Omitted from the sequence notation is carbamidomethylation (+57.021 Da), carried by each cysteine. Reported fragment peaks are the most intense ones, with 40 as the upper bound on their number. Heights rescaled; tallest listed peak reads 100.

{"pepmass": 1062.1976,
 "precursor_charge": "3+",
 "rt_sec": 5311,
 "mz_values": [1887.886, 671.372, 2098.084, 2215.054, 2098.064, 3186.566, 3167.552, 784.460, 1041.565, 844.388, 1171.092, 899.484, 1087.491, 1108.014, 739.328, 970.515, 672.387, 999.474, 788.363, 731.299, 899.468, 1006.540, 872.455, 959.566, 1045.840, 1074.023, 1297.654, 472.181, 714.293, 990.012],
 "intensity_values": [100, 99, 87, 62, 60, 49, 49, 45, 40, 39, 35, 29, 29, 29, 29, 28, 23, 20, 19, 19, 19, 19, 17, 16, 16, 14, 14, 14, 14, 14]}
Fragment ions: [(671.372, "y7"), (784.460, "y8"), (899.484, "y9"), (970.515, "y10"), (1041.565, "y11"), (1297.654, "y14"), (2098.084, "y22"), (1171.092, "y24(2+)"), (472.181, "b4"), (731.299, "b7"), (844.388, "b8"), (1087.491, "b10"), (1887.886, "b18"), (2215.054, "b22")]
Hits:
1) PQDMSTALGWSTSNVVNVAGQAADLPDAAVAK - 90%
Modifications: none | Chemical formula: C136H218N38O48S | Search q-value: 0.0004 | Protein: Uncharacterized protein (A0A6M4B9K2) | Neutral mass: 3183.571 Da | Stretches of unproven order: P1-M4, S5-A7, G9-W10, S11-V18, A19-Q21, P26-K32

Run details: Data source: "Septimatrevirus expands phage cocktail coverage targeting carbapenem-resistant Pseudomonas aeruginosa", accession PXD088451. Proteins were cut into peptides with trypsin. Data acquired on timsTOF HT.